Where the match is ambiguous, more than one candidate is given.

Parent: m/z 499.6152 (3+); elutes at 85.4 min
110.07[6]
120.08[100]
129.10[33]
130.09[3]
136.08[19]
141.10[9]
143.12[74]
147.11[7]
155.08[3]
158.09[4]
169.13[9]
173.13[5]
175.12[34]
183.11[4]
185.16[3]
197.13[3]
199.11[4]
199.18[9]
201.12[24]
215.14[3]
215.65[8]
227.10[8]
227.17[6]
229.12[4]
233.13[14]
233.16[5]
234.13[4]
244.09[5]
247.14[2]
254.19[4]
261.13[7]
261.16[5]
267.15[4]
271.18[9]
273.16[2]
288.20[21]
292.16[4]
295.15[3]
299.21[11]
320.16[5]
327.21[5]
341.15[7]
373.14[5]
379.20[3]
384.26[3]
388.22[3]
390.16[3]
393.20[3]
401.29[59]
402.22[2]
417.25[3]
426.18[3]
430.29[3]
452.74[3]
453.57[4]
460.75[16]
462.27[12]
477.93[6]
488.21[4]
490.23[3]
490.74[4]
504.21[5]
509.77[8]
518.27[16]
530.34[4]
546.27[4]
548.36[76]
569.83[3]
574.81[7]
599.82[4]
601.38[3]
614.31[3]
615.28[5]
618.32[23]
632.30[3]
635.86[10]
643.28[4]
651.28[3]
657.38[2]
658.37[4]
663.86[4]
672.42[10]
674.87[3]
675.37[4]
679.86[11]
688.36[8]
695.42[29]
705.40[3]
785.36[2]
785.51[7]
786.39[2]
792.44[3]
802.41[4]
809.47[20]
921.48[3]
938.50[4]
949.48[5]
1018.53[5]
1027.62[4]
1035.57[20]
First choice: [Carbamidomethyl]-IKYPENFFLLR 85%
PTMs: carbamidomethylation on the N-terminus; Error: +3.4 ppm; Matched intensity: 66%; Cleavages seen: 10 of 10; Neutral mass: 1495.824 Da; Order not shown by the fragments: none
Peak annotations:
immonium F: 120.08
y4: 548.36
a1: 143.12
y3: 401.29
y1: 175.12
y5: 695.42
y2: 288.20
y6: 809.47
y8: 1035.57
immonium Y: 136.08
y7-18^2: 460.75
b3: 462.27
b2: 299.21
b2-18^2: 141.10
y2-17: 271.18
int(LL-28): 199.18
int(PE): 227.10
y8-17^2: 509.77
b5: 688.36
int(YP): 261.13
int(PEN): 341.15
int(LL): 227.17
int(FL-28): 233.16
b7: 949.48
int(YPEN): 504.21
int(EN): 244.09
y8-17: 1018.53
int(FL): 261.16
y7: 938.50
int(FF-28): 267.15
y10^2: 663.86
b6: 802.41
int(PE-28): 199.11
y9^2: 599.82
y1-17: 158.09
y4-18: 530.34
int(PENF): 488.21
int(KY): 292.16
y7-17: 921.48
int(FF): 295.15
b6-17^2: 393.20
y3-17: 384.26
int(YPE): 390.16
y6-17: 792.44

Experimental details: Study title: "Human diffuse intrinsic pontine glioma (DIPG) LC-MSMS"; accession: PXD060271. Sample organism: Homo sapiens. Recorded for this sample: material: cells; extract: anti-Flag immunoprecipitation. The protease here was trypsin. Fragmentation was carried out by HCD, with Q Exactive HF as the instrument.